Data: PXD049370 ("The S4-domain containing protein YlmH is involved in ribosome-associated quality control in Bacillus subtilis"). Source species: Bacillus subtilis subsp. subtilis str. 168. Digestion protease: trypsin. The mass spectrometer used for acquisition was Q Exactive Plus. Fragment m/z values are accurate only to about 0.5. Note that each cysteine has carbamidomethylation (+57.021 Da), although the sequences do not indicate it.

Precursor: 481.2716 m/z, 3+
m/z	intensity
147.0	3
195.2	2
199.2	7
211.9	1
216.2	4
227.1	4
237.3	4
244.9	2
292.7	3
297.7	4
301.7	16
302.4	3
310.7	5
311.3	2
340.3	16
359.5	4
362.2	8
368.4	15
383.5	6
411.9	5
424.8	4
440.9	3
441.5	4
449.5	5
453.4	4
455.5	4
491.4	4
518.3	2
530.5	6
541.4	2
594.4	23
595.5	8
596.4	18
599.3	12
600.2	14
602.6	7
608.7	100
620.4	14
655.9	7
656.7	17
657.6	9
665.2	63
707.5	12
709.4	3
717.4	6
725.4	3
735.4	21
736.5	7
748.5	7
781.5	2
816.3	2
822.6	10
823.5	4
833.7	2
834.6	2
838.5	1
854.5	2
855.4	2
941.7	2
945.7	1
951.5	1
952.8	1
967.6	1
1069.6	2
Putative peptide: IIRPNIDEESKK, secure, 99%
Elemental formula: C62H108N18O21
Theoretical neutral mass: 1440.7936 Da
Mass error: -0.5 ppm
Matched intensity: 66%
Cleavages seen: 8 of 11
From protein: Small ribosomal subunit protein bS6 (rpsF, P21468)
Position in protein: 9-20
Specificity: one end was not made by the enzyme
Fragment assignments: {"362.2": "y3", "491.4": "y4", "620.4": "y5", "310.7": "y5++", "735.4": "y6", "368.4": "y6++", "424.8": "y7++", "530.5": "y9++", "608.7": "y10++", "665.2": "y11++", "227.1": "b2", "383.5": "b3", "594.4": "b5", "297.7": "b5++", "707.5": "b6", "822.6": "b7", "411.9": "b7++", "951.5": "b8", "717.4": "y6-H2O", "599.3": "y10-H2O++", "655.9": "y11-H2O++", "199.2": "a2", "595.5": "b5 isotope", "736.5": "y6 isotope", "823.5": "b7 isotope"}